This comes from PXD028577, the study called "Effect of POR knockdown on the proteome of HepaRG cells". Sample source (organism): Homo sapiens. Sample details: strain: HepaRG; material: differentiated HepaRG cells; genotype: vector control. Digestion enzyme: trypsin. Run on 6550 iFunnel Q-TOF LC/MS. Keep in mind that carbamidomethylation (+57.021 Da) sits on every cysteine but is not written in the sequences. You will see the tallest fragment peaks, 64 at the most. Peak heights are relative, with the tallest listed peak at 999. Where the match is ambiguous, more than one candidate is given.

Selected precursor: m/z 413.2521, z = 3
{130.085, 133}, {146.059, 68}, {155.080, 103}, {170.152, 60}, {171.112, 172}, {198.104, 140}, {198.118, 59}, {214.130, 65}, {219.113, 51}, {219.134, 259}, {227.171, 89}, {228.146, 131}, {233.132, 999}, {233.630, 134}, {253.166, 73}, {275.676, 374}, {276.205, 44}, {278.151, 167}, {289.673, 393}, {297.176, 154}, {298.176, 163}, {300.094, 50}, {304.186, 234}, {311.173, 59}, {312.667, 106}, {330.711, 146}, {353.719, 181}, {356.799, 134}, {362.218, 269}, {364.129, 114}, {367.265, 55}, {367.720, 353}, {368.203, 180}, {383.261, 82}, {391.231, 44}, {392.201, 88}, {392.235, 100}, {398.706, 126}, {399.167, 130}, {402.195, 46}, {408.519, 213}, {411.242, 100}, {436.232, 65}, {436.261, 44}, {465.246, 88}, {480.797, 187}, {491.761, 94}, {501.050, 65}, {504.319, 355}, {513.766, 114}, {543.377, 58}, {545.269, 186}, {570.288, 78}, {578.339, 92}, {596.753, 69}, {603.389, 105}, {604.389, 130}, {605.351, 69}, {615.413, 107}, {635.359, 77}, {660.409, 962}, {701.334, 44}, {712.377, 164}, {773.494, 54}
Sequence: GRPGPIGVLLMK, probability 99%
Mods: none | Molecular formula: C56H100N16O13S | Monoisotopic mass: 1236.7376 Da | Precursor mass error: -2.6 ppm | Precursor neutral mass: 1236.734 Da | Order not shown by the fragments: G1-R2, P3-G4, M11-K12
Identified fragments:
130.09  y1-NH3
155.08  internal PG
171.11  internal IG
214.13  b2
233.13  b5^2
278.15  y2
289.67  b6^2
330.71  y6^2
367.72  b8^2
368.20  b4
383.26  internal IGVL
480.80  b10^2
504.32  y4
578.34  b6
603.39  y5
635.36  b7
660.41  y6
773.49  y7